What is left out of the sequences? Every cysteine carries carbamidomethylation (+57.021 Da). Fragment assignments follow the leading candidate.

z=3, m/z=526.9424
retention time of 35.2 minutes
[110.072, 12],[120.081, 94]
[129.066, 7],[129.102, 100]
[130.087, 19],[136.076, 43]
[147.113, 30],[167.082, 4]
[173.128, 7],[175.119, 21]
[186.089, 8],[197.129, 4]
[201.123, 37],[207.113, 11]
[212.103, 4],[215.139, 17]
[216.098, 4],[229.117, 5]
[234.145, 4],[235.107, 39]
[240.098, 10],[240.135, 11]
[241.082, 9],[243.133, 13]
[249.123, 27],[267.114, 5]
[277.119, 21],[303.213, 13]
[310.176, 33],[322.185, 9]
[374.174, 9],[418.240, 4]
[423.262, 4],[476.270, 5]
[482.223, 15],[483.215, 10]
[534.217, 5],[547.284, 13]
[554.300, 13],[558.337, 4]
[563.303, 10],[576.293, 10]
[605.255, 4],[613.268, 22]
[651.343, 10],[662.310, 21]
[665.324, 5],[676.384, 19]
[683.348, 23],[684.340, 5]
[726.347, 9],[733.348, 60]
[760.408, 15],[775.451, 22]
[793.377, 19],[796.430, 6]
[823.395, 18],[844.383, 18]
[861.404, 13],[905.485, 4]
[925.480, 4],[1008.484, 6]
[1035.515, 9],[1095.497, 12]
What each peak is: 147.113 = y1 +K, 303.213 = y2 +R, 418.240 = y3 +D, 547.284 = y4 +E, 662.310 = y5 +D, 733.348 = y6 +A, 861.404 = y7 +Q, 1095.497 = y9 +SF, 129.102 = y1-H2O, 130.087 = y1-NH3, 844.383 = y7-NH3, 234.145 = b4-NH3²⁺, 120.081 = immonium F
Proposed sequence: IKELSFQADEDRK - almost certain, 98%
Formula: C68H111N19O24; Calculated monoisotopic mass: 1577.8049 Da; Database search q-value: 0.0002; Source protein: Myosin heavy chain, muscle isoform X13 (LOC409843, A0A7M7IMM0); Residues: 1851-1863; Taxon: Apis mellifera; Order not shown by the fragments: I1-L4, S5-F6

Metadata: Sample species: Apis mellifera. The study asks why honey bees selected for royal jelly production raise far more queens, focusing on sensory differences in nurse bees. Antennal proteomes of nurse bees from unselected Italian bees and royal jelly bees (3 colonies each) were compared by label-free quantification. For digestion, trypsin was used. Spectrometer: Q Exactive.